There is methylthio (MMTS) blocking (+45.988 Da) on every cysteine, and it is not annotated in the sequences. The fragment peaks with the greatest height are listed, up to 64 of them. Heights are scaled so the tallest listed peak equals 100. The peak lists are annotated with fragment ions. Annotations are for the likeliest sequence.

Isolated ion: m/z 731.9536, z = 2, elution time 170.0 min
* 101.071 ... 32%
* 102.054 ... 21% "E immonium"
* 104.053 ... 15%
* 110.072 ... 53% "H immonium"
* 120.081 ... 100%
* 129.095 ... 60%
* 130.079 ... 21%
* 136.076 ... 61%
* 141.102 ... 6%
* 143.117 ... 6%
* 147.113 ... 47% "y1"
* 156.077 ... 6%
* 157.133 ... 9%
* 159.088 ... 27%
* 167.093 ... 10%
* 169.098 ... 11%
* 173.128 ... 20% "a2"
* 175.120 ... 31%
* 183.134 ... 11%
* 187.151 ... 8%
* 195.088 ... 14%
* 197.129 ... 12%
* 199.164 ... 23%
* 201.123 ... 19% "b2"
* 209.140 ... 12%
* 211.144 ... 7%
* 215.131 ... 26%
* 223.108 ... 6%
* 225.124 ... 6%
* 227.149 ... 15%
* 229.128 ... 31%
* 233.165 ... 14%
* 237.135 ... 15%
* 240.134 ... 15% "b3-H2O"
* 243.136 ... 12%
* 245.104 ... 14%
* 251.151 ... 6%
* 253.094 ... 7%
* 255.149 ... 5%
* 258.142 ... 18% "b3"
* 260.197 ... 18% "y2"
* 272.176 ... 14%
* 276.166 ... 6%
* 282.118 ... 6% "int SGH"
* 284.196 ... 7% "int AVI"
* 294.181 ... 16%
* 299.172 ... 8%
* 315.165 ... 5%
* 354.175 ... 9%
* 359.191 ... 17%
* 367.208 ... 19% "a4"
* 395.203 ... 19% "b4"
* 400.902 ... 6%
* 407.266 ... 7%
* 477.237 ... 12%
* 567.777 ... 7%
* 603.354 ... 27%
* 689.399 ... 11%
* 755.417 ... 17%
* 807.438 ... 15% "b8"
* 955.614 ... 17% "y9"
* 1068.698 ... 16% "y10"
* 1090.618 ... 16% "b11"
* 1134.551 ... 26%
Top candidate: LSGHLEAVILGLLK
How sure: near certain, 99%
Other possibilities: none in contention
Chemical formula: C68H119N17O18; Monoisotopic mass: 1461.8919 Da; Error: +0.5 ppm; Intensity explained: 28%; Bond coverage: 8 of 13; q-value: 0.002; Protein: Annexin A2 (ANXA2, P17785); Residues: 91-104; Specificity: one end was not made by the enzyme; Order taken from the database: L1-S2, E6-V8, I9-G11

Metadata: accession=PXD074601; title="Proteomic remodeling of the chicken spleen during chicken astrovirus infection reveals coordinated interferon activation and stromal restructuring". Taxonomy: Gallus gallus. Sample details: strain: specific-pathogen-free White Leghorn; material: spleen; time: 4 days post-infection. Protein cleavage by trypsin. Recorded on Q Exactive.